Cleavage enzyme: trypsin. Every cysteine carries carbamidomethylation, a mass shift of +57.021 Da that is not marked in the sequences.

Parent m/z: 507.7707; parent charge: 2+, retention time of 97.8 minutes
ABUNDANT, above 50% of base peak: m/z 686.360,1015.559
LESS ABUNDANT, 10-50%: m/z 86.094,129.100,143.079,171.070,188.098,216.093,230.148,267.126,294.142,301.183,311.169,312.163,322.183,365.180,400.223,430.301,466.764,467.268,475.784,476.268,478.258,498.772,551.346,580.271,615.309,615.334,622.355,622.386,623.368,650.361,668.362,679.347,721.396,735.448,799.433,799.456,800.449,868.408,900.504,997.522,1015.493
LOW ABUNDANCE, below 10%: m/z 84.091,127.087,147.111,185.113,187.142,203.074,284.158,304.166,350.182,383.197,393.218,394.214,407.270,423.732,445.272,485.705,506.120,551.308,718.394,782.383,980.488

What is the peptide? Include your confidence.
NTLAHIAM(+15.99)K
Estimated probability: 0.99

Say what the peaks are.
147.111 y1, 365.180 y3, 615.334 y5, 686.360 y6, 799.456 y7, 900.504 y8, 400.223 b4, 650.361 b6, 721.396 b7, 230.148 y2-CH4SO, 735.448 y7-CH4SO, 311.169 b3-H2O, 383.197 b4-NH3, 301.183 a3, 498.772 prec-H2O^2+, 86.094 L/I immonium